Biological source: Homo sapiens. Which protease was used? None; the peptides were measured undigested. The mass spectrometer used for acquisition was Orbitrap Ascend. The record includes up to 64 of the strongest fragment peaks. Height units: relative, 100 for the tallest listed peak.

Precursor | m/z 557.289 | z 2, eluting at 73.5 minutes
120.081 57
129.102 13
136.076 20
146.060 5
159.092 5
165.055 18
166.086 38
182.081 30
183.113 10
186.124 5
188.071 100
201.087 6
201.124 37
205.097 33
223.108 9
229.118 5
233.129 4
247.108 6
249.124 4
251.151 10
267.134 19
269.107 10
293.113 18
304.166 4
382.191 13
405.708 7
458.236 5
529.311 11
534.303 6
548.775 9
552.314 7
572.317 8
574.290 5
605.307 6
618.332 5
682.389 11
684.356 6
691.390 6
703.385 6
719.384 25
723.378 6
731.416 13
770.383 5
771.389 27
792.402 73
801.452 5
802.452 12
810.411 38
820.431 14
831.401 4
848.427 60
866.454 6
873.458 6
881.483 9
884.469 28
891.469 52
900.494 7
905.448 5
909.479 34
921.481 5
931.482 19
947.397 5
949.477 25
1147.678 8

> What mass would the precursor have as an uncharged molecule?
Mass (neutral) 1112.563 Da, computed as (m/z − 1.00728) × 2.

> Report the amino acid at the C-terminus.
Tryptophan, W.

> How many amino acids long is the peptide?
Its length is 10 residues.

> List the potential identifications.
LHTSIGNSVW (99%)

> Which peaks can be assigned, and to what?
159.092 immonium W | 205.097 y1 | 251.151 b2 | 304.166 y2 | 405.708 b8(2+) | 534.303 b5-H2O | 548.775 precursor-NH3(2+) | 552.314 b5 | 723.378 b7 | 792.402 b8-H2O | 810.411 b8 | 881.483 a9 | 891.469 b9-H2O | 909.479 b9